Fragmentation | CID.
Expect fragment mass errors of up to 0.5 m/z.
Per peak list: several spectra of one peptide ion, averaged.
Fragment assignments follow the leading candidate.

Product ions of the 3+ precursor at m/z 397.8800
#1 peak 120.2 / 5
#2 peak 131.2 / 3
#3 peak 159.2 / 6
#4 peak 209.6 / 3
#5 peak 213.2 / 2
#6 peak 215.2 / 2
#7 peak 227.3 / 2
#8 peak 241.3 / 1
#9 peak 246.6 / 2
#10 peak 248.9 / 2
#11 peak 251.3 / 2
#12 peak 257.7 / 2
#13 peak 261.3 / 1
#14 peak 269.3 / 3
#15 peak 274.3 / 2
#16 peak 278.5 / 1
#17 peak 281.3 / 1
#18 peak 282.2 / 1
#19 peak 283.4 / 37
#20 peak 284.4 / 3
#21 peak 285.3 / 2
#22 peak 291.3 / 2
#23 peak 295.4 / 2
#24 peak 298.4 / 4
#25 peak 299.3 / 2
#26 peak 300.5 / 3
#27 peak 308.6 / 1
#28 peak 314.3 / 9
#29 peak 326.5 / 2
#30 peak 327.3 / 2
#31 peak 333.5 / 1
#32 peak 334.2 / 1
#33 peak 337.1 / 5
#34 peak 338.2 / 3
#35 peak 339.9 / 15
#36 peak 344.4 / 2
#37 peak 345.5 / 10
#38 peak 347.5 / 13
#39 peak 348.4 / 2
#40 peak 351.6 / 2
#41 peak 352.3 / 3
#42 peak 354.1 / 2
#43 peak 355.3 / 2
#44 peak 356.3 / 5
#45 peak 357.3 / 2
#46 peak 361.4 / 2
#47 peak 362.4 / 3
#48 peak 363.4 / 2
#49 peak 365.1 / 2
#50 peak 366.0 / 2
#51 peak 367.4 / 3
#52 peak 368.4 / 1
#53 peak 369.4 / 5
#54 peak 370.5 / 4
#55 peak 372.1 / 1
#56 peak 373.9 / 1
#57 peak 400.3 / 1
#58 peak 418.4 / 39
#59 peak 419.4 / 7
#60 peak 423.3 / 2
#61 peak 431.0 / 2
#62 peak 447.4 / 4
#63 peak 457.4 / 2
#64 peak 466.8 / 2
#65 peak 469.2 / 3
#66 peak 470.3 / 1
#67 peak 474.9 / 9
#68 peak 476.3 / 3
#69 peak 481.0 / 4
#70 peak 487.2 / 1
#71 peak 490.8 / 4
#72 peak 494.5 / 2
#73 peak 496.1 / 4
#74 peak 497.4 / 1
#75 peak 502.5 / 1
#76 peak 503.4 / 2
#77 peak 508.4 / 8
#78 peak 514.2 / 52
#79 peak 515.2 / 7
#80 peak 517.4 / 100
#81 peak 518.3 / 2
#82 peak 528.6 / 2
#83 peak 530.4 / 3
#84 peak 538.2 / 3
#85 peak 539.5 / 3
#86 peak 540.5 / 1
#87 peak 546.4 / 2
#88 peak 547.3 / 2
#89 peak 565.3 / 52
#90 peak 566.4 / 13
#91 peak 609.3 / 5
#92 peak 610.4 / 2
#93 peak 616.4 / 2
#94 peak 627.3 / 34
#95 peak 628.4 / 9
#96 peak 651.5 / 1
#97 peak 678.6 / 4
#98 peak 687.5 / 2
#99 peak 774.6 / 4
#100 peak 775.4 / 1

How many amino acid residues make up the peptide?
11 residues in total.

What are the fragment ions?
y3 +SLK 347.5, y4 +A 418.4, y5 +F 565.3, y5^2 283.4, y6 +L 678.6, y6^2 339.9, y9^2 +PEE 517.4, b2 +SA 159.2, b5 +PEE 514.2, b6 +L 627.3, b6^2 314.3, y9-H2O^2 508.4, F immonium 120.2, y4+i 419.4, b5+i 515.2, y5+i 566.4, b6+i 628.4

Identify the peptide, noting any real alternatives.
* SAPEELFASLK	99%